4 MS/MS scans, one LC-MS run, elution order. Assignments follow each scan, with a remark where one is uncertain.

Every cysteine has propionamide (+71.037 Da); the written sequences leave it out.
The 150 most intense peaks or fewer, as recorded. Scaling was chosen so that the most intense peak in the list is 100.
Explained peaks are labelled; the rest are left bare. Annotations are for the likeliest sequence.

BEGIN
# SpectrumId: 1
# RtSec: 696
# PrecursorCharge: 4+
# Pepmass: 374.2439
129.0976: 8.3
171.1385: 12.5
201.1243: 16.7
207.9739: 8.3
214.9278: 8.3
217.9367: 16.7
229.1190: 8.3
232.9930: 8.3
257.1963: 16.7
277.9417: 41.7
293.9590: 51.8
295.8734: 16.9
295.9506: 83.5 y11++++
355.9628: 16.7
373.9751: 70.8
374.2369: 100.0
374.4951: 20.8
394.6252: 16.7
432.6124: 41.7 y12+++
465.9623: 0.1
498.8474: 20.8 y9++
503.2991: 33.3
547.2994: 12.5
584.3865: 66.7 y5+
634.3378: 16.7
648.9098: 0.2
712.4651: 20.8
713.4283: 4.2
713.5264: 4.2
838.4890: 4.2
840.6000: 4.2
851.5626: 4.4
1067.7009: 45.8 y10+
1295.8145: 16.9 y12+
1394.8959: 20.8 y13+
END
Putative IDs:
- VVDLAGVKKPALKR, very likely
Calculated mass: 1492.9453 Da

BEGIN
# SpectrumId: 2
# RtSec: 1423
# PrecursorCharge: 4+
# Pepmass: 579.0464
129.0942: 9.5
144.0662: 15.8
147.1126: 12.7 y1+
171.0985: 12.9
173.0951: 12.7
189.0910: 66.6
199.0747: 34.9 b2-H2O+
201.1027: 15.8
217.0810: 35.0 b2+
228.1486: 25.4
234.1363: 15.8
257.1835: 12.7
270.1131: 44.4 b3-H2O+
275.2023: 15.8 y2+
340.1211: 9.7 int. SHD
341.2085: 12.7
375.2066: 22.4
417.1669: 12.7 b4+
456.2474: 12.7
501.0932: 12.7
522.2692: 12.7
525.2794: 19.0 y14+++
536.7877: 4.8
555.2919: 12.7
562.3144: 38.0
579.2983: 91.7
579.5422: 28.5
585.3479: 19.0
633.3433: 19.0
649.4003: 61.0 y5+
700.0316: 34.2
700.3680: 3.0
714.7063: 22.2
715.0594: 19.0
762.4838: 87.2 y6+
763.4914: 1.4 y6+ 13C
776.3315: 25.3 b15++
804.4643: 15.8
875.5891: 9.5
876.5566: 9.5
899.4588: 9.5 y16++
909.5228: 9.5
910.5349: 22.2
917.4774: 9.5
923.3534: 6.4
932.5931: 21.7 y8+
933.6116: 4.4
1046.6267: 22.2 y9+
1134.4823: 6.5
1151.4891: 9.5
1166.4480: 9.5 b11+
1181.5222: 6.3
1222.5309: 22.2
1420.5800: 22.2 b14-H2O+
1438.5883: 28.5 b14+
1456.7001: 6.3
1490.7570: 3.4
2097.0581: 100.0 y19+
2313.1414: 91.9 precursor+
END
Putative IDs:
- DTAEVHSHDSSTNGLINFLKK, very likely
Calculated mass: 2312.1397 Da

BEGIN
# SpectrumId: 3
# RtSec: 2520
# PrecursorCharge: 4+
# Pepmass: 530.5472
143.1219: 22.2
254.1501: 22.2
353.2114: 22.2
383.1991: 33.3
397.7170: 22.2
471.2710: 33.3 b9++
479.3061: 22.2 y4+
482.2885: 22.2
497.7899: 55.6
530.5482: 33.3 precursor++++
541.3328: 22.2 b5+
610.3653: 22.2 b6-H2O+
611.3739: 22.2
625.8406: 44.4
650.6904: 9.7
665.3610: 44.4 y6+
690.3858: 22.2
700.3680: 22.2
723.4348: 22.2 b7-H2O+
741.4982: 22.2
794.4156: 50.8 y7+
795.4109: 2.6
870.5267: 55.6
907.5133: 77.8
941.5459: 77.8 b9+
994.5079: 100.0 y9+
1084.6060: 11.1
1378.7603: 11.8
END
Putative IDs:
- GIEKLSIEALASLEGEFKGK, very likely
Calculated mass: 2118.1572 Da

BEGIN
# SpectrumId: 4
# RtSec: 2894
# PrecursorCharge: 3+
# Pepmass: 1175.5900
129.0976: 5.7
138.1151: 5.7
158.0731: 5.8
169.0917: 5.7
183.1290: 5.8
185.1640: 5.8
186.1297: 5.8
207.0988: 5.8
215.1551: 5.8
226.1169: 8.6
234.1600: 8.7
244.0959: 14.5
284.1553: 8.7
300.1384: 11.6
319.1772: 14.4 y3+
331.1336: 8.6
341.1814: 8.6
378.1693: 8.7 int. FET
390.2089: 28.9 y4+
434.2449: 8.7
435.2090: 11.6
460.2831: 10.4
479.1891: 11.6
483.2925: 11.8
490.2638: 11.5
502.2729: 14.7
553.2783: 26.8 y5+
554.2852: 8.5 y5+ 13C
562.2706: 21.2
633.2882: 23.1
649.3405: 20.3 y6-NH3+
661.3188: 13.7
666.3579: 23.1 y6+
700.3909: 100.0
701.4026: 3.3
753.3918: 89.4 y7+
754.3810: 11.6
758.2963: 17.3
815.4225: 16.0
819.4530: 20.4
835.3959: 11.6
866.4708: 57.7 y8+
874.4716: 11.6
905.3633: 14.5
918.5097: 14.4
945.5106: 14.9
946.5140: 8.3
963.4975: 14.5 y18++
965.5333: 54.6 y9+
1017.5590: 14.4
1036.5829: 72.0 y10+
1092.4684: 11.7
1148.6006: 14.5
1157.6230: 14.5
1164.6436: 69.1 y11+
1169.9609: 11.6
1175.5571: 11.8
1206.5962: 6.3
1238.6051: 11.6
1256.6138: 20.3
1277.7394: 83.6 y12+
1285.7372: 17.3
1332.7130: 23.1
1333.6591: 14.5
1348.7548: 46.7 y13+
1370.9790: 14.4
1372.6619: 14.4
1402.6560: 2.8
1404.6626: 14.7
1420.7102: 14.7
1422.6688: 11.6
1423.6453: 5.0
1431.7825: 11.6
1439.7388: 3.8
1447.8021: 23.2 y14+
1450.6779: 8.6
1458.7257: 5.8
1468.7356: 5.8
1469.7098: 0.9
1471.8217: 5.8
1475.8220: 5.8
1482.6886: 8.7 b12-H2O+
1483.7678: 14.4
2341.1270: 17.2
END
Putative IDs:
- EKMTQIMFETFNVPAM(ox)YVAIQAVLSLYASGR, likely
- EKMTQIM(ox)FETFNVPAMYVAIQAVLSLYASGR, long shot
- EKM(ox)TQIMFETFNVPAMYVAIQAVLSLYASGR, long shot
Positional isomers that this scan does not fully resolve.

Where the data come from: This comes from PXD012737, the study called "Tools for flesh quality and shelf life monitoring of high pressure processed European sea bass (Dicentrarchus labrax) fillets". Taxonomy: Dicentrarchus labrax. Sample details: run type: pooled QC. Protease for the digest: trypsin. MS/MS acquired on TripleTOF 5600.